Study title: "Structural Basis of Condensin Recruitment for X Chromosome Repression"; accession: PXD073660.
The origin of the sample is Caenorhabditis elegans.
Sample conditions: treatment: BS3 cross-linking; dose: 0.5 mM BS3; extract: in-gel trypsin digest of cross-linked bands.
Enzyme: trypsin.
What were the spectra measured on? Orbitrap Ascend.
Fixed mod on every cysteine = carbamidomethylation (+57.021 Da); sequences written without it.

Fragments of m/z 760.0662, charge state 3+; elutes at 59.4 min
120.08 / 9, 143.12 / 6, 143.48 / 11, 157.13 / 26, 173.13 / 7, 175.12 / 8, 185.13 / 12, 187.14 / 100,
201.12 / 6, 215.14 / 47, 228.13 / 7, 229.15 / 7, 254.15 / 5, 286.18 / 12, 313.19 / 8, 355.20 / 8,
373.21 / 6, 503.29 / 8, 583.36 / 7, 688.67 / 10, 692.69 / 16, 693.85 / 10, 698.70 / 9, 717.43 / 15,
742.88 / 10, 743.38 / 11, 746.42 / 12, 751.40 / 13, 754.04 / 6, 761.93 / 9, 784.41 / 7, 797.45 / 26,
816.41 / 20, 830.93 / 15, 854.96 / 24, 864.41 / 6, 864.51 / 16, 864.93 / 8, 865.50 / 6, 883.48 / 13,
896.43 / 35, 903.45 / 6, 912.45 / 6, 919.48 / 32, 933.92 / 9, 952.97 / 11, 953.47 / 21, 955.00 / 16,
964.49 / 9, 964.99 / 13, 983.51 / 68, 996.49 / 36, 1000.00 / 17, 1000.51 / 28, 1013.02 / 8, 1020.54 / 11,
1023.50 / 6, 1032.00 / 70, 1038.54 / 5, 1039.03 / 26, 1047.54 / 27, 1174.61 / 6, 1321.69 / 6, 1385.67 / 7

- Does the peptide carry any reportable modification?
  Yes, the peptide has deamidation on N7.

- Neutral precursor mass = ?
  2277.177 Da, where the mass equals 3 times (m/z − 1.00728).

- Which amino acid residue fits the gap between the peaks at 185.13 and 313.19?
  The spacing of 128.06 matches glutamine (Q), whose residue mass is 128.06.

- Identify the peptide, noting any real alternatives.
  AIQGAEN(deam)AFRQNLFTLTAGVR, 98%

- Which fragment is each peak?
  983.51: y18++
919.48: y16++
1047.54: y19++
1039.03: y19-NH3++
797.45: y14++
157.13: a2
854.96: y15++
955.00: y17++
717.43: y7
286.18: int LTA
185.13: b2
761.93: y13++
120.08: Imm-F
698.70: y19+++
503.29: y5
313.19: b3
175.12: y1
228.13: int AGV
1038.54: y19-H2O++